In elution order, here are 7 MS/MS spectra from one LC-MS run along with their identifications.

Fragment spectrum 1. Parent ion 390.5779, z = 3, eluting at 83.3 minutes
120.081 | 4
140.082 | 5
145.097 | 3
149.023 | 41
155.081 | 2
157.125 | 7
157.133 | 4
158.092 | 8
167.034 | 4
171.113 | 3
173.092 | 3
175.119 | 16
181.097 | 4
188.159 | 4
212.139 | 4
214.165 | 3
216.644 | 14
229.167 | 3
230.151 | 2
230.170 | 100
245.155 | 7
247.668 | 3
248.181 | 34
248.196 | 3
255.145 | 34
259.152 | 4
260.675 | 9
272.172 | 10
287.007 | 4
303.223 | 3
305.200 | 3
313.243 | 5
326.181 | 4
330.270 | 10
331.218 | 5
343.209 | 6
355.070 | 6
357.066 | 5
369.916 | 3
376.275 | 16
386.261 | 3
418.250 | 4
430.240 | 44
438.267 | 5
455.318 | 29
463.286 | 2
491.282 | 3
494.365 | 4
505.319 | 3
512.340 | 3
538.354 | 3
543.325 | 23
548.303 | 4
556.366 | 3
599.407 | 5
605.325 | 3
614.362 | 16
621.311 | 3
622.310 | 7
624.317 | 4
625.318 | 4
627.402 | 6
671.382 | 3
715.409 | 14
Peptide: K[+229.1629]PTALSAPR
Certainty: 0.98
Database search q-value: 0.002; Measured neutral mass: 1168.712 Da; Stretches of unproven order: K1-P2
Fragment annotation:
y1	175.119
y2	272.172
y3	343.209
y4	430.240
y5	543.325
y6	614.362
y7	715.409
b2	455.318
b3	556.366
b4	627.402
y1-NH3	158.092
y2-NH3	255.145
y3-NH3	326.181
b3-H2O	538.354
b4-H2O 2+	305.200
a1	330.270
a4	599.407
intact tag	230.170

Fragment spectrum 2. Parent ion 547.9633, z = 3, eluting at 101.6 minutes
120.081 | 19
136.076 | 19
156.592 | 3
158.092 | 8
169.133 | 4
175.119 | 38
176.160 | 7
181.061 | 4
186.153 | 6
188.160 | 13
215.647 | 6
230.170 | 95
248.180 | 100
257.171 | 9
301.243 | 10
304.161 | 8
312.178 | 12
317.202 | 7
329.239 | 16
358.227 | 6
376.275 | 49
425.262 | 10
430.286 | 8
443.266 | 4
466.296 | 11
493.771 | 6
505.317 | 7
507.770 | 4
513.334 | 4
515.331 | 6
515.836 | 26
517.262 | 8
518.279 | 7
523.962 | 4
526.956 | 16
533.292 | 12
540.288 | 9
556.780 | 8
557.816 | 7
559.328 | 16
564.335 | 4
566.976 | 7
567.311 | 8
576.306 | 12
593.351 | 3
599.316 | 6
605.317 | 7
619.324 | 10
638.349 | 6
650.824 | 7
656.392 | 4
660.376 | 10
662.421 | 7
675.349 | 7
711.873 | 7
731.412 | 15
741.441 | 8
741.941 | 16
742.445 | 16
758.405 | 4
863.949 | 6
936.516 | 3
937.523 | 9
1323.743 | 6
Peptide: [+229.1629]-VTETVM[+15.9949]NGGMK[+229.1629] picked at isotope +1
Certainty: 0.95
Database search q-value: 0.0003; Measured neutral mass: 1640.868 Da (M+1 peak); Stretches of unproven order: V5-G8, G9-M10
Fragment annotation:
y1	376.275
y3	564.335
b1	329.239
b2	430.286
b3	559.328
b4	660.376
b5-H2O	741.441
a1	301.243
intact tag	230.170
b5-H2O isotope	742.445

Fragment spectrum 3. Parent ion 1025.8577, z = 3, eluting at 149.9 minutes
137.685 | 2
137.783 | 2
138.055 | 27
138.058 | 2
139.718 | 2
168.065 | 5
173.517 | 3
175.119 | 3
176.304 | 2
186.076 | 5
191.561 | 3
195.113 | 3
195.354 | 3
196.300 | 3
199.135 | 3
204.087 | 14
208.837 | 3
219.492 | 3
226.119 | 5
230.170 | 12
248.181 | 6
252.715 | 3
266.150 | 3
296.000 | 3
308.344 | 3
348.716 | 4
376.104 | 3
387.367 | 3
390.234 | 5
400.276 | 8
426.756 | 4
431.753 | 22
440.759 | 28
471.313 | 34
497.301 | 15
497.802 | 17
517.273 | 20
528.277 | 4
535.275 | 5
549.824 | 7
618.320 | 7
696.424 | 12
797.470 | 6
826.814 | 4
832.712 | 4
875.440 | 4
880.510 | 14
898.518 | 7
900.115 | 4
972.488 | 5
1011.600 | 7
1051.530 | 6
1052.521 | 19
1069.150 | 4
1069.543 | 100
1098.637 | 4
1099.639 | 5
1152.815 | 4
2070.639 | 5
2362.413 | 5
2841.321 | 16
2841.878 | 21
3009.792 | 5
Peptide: [+229.1629]-VAAPQTTLSSSSTSAATVDPPAWTPSASR picked at isotope +2
Certainty: 0.90
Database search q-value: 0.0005; Measured neutral mass: 3074.551 Da (M+2 peak); Stretches of unproven order: V1-A2, P4-Q5, S10-D19, A22-W23, P25-S28
Fragment annotation:
y1	175.119
y5	517.273
y6	618.320
y8	875.440
y9	972.488
y10	1069.543
y10 2+	535.275
b2	400.276
b3	471.313
b5	696.424
b6	797.470
b7	898.518
b8	1011.600
b9	1098.637
y10-H2O	1051.530
y10-NH3	1052.521
b7-H2O	880.510
int. PP	195.113
int. PQ	226.119
int. PPA	266.150
intact tag	230.170
b9 isotope	1099.639

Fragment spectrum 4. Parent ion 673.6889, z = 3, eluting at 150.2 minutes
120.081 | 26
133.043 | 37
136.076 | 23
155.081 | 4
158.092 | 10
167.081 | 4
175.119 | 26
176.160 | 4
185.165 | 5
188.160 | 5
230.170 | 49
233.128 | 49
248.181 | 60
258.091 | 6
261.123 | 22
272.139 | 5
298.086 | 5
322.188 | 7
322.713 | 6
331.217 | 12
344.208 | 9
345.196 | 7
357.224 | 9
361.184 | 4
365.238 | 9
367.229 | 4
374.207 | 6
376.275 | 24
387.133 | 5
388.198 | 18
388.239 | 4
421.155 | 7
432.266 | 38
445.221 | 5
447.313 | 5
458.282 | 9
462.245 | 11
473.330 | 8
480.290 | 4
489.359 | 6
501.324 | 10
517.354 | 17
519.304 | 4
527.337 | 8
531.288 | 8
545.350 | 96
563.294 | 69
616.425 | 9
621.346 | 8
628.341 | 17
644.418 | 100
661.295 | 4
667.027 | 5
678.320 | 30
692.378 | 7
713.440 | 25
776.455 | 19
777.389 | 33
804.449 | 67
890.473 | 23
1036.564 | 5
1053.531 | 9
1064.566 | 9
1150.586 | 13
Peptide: [+229.1629]-TTLVC[+57.0215]PYLVDTGM[+15.9949]FR picked at isotope +1
Certainty: 0.90
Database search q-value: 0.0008; Measured neutral mass: 2018.045 Da (M+1 peak); Stretches of unproven order: P6-Y7, L8-M13
Fragment annotation:
y1	175.119
y2	322.188
b1	331.217
b2	432.266
b3	545.350
b4	644.418
b5	804.449
b7	1064.566
y1-NH3	158.092
y4-CH4SO	462.245
y5-CH4SO	563.294
y6-CH4SO	678.320
y7-CH4SO	777.389
y8-CH4SO	890.473
y9-CH4SO	1053.531
y10-CH4SO	1150.586
b3-H2O	527.337
a3	517.354
a4	616.425
a5	776.455
a7	1036.564
int. PYL	374.207
int. C[+57.0215]PY	421.155
imm. F	120.081
imm. C(cam)	133.043
imm. Y	136.076
intact tag	230.170

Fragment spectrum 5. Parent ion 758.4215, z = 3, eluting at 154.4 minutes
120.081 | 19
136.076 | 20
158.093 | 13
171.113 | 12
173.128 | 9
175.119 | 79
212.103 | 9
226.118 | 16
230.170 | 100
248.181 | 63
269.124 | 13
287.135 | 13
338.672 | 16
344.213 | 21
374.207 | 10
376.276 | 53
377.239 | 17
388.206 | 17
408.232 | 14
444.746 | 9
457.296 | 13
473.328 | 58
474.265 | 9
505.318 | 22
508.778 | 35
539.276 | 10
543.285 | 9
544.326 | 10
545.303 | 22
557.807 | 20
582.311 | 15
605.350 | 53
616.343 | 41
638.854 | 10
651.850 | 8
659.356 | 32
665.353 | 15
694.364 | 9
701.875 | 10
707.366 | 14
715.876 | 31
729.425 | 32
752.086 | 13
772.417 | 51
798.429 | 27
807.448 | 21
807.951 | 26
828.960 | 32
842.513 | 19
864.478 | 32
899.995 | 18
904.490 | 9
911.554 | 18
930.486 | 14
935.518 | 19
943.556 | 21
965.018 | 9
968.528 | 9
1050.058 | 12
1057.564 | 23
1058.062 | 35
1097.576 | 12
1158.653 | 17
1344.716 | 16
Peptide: [+229.1629]-NLSDRLGESQTLLAAAVER picked at isotope +1
Certainty: 0.99
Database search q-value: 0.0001; Measured neutral mass: 2272.243 Da (M+1 peak); Stretches of unproven order: G7-E8, S9-Q10, V17-E18
Fragment annotation:
y1	175.119
y4	474.265
y5	545.303
y6	616.343
y7	729.425
y8	842.513
y9	943.556
y11	1158.653
y13	1344.716
y15 2+	807.448
y18 2+	965.018
b1	344.213
b2	457.296
b3	544.326
b4	659.356
b5 2+	408.232
b8 2+	557.807
b10 2+	665.353
b11 2+	715.876
b12 2+	772.417
b13 2+	828.960
b14 2+	864.478
b15 2+	899.995
b16 2+	935.518
y1-NH3	158.093
y2-NH3	287.135
b5-NH3	798.429
b7-NH3	968.528
b8-NH3	1097.576
b11-NH3 2+	707.366
prec-H2O 3+	752.086
int. LG	171.113
intact tag	230.170
y15 2+ isotope	807.951

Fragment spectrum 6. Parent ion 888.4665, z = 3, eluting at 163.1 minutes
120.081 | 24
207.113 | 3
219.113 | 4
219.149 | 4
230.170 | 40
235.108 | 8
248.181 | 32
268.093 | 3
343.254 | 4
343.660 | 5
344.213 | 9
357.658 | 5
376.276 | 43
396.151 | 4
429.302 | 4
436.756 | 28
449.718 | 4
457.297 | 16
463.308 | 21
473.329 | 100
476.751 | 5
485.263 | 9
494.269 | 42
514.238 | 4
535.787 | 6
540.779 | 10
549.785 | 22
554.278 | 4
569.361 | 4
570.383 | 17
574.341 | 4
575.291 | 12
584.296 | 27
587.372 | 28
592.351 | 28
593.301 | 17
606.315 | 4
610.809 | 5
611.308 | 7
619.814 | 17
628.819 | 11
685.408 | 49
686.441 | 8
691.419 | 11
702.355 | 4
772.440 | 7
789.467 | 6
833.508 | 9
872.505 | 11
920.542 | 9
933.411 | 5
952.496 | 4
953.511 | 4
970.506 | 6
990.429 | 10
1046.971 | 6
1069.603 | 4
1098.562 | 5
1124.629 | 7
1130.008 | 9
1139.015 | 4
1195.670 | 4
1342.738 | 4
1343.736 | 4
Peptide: [+229.1629]-NLIDSM[+15.9949]DQSAFAGFSFVNPK[+229.1629] picked at isotope +1
Certainty: 0.90
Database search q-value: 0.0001; Measured neutral mass: 2662.378 Da (M+1 peak); Stretches of unproven order: M6-A10, G13-F14
Fragment annotation:
y1	376.276
y2	473.329
y3	587.372
y4	686.441
y5	833.508
y6	920.542
y8	1124.629
y9	1195.670
y10	1342.738
b1	344.213
b2	457.297
b3	570.383
b4	685.408
b5	772.440
y3-H2O	569.361
b7-CH4SO	970.506
b8-CH4SO	1098.562
a2	429.302
int. FS-CO	207.113
int. AF	219.113
int. FS	235.108
imm. F	120.081
intact tag	230.170
y10 isotope	1343.736

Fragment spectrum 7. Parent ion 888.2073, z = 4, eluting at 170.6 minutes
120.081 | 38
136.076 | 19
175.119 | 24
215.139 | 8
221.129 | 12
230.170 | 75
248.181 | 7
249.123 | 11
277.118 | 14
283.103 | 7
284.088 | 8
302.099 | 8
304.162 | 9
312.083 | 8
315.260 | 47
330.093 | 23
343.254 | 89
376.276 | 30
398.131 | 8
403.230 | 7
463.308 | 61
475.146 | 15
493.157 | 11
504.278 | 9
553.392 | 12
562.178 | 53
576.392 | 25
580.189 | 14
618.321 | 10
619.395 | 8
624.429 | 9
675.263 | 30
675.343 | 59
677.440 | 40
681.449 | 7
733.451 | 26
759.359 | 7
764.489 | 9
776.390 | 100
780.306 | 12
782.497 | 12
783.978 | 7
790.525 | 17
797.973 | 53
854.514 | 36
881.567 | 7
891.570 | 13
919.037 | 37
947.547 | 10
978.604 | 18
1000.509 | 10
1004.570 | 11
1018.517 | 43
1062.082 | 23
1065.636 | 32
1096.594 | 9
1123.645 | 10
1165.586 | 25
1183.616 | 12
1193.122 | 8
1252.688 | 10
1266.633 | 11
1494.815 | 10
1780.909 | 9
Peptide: [+229.1629]-IPIAGTVVTRLDEIEGNDC[+57.0215]TFEITGNTVER picked at isotope +1
Certainty: 0.99
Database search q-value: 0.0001; Measured neutral mass: 3548.800 Da (M+1 peak); Stretches of unproven order: P2-I3, V8-R10, L11-D12, E22-I23
Fragment annotation:
y1	175.119
y2	304.162
y3	403.230
y4	504.278
y5	618.321
y6	675.343
y7	776.390
y9	1018.517
y10	1165.586
y11	1266.633
b1	343.254
b3	553.392
b4	624.429
b5	681.449
b6	782.497
b7	881.567
b10 2+	619.395
b12 2+	733.451
b13 2+	797.973
b14 2+	854.514
b15 2+	919.037
b16 2+	947.547
b17 2+	1004.570
b18 2+	1062.082
y7-NH3	759.359
y9-H2O	1000.509
b6-H2O	764.489
b20-H2O 2+	1183.616
a1	315.260
int. IT	215.139
int. TF-CO	221.129
int. TF	249.123
int. FE	277.118
imm. F	120.081
intact tag	230.170

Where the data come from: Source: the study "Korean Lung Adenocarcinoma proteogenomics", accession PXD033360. Derived from Homo sapiens. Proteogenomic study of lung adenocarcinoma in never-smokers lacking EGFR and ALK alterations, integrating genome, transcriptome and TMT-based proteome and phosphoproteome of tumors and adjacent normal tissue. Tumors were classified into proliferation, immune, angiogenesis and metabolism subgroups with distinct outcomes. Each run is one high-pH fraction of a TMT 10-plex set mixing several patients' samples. Recorded for this sample: material: lung tissue; clinical group: never-smoker lung adenocarcinoma without EGFR or ALK alteration; extract: tryptic peptides, high-pH reversed-phase fraction, global proteome; fraction: 17. The peptides result from digestion with trypsin. Mass spectrometer: Q Exactive. Fragmentation method: HCD.